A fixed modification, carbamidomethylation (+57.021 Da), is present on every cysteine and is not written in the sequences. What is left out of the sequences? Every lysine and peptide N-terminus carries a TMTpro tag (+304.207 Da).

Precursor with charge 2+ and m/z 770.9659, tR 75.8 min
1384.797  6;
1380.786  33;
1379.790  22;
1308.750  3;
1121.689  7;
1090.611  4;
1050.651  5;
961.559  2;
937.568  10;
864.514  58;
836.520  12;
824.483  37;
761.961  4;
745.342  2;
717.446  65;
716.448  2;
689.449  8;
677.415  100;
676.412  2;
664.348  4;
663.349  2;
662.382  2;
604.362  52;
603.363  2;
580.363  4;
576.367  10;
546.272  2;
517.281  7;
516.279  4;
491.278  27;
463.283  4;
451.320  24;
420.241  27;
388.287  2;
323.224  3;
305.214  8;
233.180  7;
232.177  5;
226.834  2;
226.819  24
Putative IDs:
  DALLFPEK (0.99)
Formula: C60[13C]14H119N11[15N]4O19 | Calculated mass: 1539.9158 Da | Matched intensity: 77% | Cleavages seen: 7 of 7
Marked peaks: 305.21 [whole tag], 420.24 [b1], 451.32 [y1], 463.28 [a2], 491.28 [b2], 576.37 [a3], 580.36 [y2], 604.36 [b3], 677.42 [y3], 689.45 [a4], 717.45 [b4], 761.96 [p-H2O(2+)], 824.48 [y4], 836.52 [a5], 864.51 [b5], 937.57 [y5], 961.56 [b6], 1050.65 [y6], 1090.61 [b7], 1121.69 [y7]

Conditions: Cleaved with trypsin. Data were collected on Orbitrap Fusion Lumos.